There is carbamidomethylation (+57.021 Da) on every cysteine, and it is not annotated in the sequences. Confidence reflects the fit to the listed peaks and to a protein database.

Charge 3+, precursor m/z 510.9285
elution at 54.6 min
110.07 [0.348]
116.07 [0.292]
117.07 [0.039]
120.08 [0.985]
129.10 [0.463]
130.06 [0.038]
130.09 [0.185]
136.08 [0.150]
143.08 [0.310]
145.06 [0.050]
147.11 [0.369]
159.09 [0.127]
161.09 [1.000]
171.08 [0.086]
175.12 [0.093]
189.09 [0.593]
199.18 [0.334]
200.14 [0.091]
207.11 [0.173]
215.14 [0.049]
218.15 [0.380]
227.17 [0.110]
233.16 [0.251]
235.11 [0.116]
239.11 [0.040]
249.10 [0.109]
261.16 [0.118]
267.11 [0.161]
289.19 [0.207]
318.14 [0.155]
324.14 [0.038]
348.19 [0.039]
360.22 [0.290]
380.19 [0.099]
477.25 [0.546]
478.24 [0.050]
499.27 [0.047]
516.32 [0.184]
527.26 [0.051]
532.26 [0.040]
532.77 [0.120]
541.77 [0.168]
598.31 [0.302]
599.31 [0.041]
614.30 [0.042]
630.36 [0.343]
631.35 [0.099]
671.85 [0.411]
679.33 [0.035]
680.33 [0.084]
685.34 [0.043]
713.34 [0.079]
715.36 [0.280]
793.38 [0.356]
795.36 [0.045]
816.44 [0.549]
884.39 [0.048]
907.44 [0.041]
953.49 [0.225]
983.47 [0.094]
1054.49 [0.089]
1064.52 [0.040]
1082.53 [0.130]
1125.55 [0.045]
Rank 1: TSFLEHWNGVAAAK
Estimated probability: 0.99
Formula: C70H103N19O20 | Calculated monoisotopic mass: 1529.7627 Da | Cleavages seen: 12 of 13 | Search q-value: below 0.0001 | Protein: Probable enoyl-CoA hydratase, mitochondrial (A0A7M7PYG9) | Protein positions: 117-130 | Observed mass: 1529.764 Da | Residues whose order the peaks leave open: G9-V10
Assignments: a2 (161.09) | imm F (120.08) | b2 (189.09) | y8 (816.44) | y9^2 (477.25) | y1-18 (129.10) | y12^2 (671.85) | y2 (218.15) | y1 (147.11) | imm H (110.07) | y7 (630.36) | AA internal (143.08) | y11^2 (598.31) | y4 (360.22) | y13^2 (715.36) | FL-28 internal (233.16) | y9 (953.49) | y3 (289.19) | y1-17 (130.09) | y6 (516.32) | SF-28 internal (207.11) | y10^2 (541.77) | EH internal (267.11) | b3-18 (318.14) | y10 (1082.53) | imm W (159.09) | y10-18^2 (532.77) | FL internal (261.16) | SF internal (235.11) | EH-18 internal (249.10) | LEH internal (380.19) | y2-18 (200.14) | b2-18 (171.08) | FLEH internal (527.26) | EH-28 internal (239.11) | y10-18 (1064.52) | SFL internal (348.19) | HW internal (324.14)

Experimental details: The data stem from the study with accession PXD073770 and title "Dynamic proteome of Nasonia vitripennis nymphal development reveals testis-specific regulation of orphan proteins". The sample was sourced from Nasonia vitripennis. The proteins were cleaved with trypsin. Instrument | Q Exactive HF.